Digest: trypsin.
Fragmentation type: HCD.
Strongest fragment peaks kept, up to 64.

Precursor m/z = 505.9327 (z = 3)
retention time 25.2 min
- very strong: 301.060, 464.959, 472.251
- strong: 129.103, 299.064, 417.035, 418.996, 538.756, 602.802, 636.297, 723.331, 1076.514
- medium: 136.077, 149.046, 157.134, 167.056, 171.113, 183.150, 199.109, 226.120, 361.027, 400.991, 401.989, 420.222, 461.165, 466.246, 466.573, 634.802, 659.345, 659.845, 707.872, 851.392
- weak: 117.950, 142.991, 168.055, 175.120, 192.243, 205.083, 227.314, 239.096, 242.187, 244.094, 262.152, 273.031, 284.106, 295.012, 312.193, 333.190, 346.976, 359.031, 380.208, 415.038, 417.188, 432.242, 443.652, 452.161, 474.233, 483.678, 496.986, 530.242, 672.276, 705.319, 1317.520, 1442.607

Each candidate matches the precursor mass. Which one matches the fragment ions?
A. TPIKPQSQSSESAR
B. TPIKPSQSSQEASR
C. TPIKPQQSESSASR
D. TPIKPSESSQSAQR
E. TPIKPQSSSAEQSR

Option C. Matched b and y ion counts: 11 for A, 10 for B, 13 for C, 8 for D and 10 for E.

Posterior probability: 0.99
Peak identities: {"171.113": "a(2)", "175.120": "y(1)", "199.109": "b(2)", "262.152": "y(2)", "312.193": "b(3)", "333.190": "y(3)", "420.222": "y(4)", "472.251": "y(13)+++", "530.242": "y(10)-NH3++", "538.756": "y(10)++", "602.802": "y(11)++", "636.297": "y(6)", "659.345": "y(12)++", "705.319": "y(7)-H2O", "707.872": "y(13)++", "723.331": "y(7)", "851.392": "y(8)"}